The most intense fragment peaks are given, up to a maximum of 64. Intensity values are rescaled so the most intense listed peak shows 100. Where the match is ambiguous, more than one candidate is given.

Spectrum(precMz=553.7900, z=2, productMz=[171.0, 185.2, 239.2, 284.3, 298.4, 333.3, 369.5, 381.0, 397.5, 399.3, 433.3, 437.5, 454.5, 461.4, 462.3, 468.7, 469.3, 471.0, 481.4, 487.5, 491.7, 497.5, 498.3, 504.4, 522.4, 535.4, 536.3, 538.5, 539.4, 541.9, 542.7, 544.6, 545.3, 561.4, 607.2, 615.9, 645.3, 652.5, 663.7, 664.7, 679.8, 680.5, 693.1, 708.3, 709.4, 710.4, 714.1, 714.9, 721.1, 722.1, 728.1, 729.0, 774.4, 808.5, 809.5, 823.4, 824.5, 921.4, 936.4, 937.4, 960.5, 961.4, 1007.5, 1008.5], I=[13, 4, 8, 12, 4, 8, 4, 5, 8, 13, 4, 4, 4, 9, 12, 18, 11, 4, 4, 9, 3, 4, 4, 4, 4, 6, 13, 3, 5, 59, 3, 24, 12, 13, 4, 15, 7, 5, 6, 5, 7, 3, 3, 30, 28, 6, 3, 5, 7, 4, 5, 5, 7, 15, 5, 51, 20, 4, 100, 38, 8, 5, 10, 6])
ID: VALDFVEGEK
Match probability: 99%
Next best: none
Modifications: none
Molecular formula: C50H79N11O17
Calculated monoisotopic mass: 1105.5655 Da
Intensity explained: 55%
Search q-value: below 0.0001
Measured neutral mass: 1105.565 Da
Matched peaks:
333.3  y3
462.3  y4
561.4  y5
708.3  y6
823.4  y7
936.4  y8
468.7  y8^2
1007.5  y9
504.4  y9^2
171.0  b2
284.3  b3
399.3  b4
645.3  b6
774.4  b7
960.5  b9
544.6  prec-H2O^2
824.5  y7 M+1
937.4  y8 M+1
961.4  b9 M+1
1008.5  y9 M+1

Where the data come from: The study's record names Bathymodiolus thermophilus and Bathymodiolus azoricus. Sample conditions: material: gill tissue. Peptides were produced with trypsin as the protease. Fragment m/z values are accurate only to about 0.5.